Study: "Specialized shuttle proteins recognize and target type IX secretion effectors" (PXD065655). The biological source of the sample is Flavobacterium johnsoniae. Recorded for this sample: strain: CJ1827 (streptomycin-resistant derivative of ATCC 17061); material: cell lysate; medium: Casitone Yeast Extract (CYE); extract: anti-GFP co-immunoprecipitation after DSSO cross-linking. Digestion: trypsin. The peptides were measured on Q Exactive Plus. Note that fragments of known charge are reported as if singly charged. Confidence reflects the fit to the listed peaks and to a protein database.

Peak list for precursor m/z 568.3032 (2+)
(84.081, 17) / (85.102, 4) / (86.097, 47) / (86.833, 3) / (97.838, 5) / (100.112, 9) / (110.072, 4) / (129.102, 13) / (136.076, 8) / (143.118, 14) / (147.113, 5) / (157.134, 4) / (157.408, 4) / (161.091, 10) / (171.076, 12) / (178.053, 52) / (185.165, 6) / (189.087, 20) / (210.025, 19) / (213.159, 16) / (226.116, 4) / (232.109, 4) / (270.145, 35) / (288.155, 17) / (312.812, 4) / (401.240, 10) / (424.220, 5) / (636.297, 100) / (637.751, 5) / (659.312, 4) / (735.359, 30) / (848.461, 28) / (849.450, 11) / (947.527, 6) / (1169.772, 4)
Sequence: TSVIVPDNYK
How sure: 99%
Mods: none
Molecular formula: C51H82N12O17
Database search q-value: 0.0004
Source protein: S-formylglutathione hydrolase FrmB (SAMN05444388_102370, A0A1M5J3D3)
Neutral mass: 1134.592 Da
Order not shown by the fragments: T1-S2, P6-D7, N8-Y9
What each peak is: 84.081 is Imm-K-17 | 86.097 is Imm-L/I | 129.102 is y1-18 | 136.076 is Imm-Y | 147.113 is y1 | 161.091 is a2 | 171.076 is b2-18 | 185.165 is internal VI-28 | 189.087 is b2 | 213.159 is internal VI | 270.145 is b3-18 | 288.155 is b3 | 401.240 is b4 | 424.220 is y3 | 636.297 is y5 | 735.359 is y6 | 947.527 is y8